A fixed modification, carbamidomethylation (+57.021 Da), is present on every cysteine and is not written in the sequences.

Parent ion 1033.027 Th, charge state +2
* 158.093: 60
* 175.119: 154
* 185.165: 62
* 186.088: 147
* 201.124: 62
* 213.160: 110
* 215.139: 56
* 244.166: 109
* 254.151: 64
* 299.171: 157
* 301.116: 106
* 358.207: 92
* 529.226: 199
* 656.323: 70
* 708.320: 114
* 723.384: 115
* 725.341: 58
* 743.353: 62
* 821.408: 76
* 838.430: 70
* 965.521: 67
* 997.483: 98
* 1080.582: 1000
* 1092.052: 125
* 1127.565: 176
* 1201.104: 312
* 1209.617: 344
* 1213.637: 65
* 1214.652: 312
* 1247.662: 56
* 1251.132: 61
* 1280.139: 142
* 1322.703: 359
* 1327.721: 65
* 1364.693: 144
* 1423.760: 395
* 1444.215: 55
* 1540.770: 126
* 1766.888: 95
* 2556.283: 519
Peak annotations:
mz,ion
244.166,y2 +PK
358.207,y3 +N
1080.582,y9
1209.617,y10 +E
1322.703,y11 +L
1423.760,y12 +T
1766.888,y15 +DDL
186.088,b2 +NA
299.171,b3 +L
529.226,b5 +DD
743.353,b7 +LT
965.521,y8-H2O
725.341,b7-H2O
838.430,b8-H2O
158.093,a2
215.139,LT internal
723.384,PDIFHL internal
Best candidate: NALDDLTLEPDIFHLNPK
Estimated probability: 90%
Calculated monoisotopic mass: 2064.0528 Da
Backbone bonds with an ion: 9 of 17
Source protein: Choline/carnitine acyltransferase domain-containing protein (NEMVEDRAFT_v1g167183, A7S6T0)
Position in protein: 176-193
Neutral mass: 2064.039 Da
Residues the ladder does not order: N1-A2, P10-L15, P17-K18

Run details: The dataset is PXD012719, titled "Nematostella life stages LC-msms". Source organism: Nematostella vectensis. The protein sample was treated with trypsin for digestion. The experiment used Q Exactive as its mass spectrometer. Fragment peaks have been charge-reduced to 1+ wherever their charge could be determined.